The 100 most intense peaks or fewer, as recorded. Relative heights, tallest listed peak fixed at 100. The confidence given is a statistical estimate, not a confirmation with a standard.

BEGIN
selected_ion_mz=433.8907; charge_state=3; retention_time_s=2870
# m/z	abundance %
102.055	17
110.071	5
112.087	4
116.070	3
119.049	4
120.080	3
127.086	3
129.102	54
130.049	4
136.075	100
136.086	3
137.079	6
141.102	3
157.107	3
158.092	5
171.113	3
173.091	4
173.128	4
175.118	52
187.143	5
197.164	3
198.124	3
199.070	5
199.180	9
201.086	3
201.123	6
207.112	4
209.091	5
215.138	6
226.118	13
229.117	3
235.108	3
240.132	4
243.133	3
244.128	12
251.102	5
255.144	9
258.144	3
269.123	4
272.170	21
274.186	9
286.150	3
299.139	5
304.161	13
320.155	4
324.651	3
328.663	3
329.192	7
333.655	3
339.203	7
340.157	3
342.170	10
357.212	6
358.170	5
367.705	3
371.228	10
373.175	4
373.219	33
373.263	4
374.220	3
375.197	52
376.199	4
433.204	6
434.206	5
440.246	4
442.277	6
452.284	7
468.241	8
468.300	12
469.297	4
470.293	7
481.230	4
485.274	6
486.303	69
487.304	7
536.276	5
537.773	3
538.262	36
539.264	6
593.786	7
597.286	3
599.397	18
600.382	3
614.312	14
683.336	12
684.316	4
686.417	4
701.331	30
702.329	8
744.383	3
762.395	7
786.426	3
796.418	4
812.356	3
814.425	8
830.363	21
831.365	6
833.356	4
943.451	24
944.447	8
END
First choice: LDKLEYYAER
Match probability: 0.99
Could also be: none
Modified residues: none
Calculated mass: 1298.6507 Da
Precursor error: -0.3 ppm
Intensity explained: 50%
Cleavages seen: 9 of 9
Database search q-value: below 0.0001
Residues whose order the peaks leave open: none
Fragment ions:
175.118 → y(1)
304.161 → y(2)
375.197 → y(3)
538.262 → y(4)
701.331 → y(5)
830.363 → y(6)
943.451 → y(7)
536.276 → y(8)++
593.786 → y(9)++
229.117 → b(2)
357.212 → b(3)
470.293 → b(4)
762.395 → b(6)
157.107 → y(1)-H2O
158.092 → y(1)-NH3
286.150 → y(2)-H2O
358.170 → y(3)-NH3
812.356 → y(6)-H2O
339.203 → b(3)-H2O
452.284 → b(4)-H2O
744.383 → b(6)-H2O
201.123 → a(2)
173.091 → AE-CO internal
201.086 → AE internal
207.112 → YA-CO internal
215.138 → LE-CO internal
235.108 → YA internal
243.133 → LE internal
244.128 → DK internal
102.055 → immonium E
112.087 → immonium R-NH3
136.075 → immonium Y
137.079 → immonium Y isotope
376.199 → y(3) isotope
539.264 → y(4) isotope
702.329 → y(5) isotope
831.365 → y(6) isotope
944.447 → y(7) isotope
Likely co-fragmented peptide: KEINESLLTPR/3 at m/z 433.91, with b(2) 258.144, y(2) 272.170, b(3) 371.228, y(3) 373.219, y(4) 486.303, b(5) 614.312, y(6) 686.417, b(7) 814.425

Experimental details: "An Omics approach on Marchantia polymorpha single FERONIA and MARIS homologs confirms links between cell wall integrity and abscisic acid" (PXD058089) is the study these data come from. The sample was obtained from Marchantia polymorpha. Sample conditions: run type: fraction series; material: thallus with rhizoids; pooled conditions: Tak-1, Tak-2, Mpfer-1, Mpmri-1; extract: strong cation exchange fractionation; fraction: SCX fraction 8. The protein sample was treated with trypsin for digestion. Setup: Q Exactive Plus, HCD.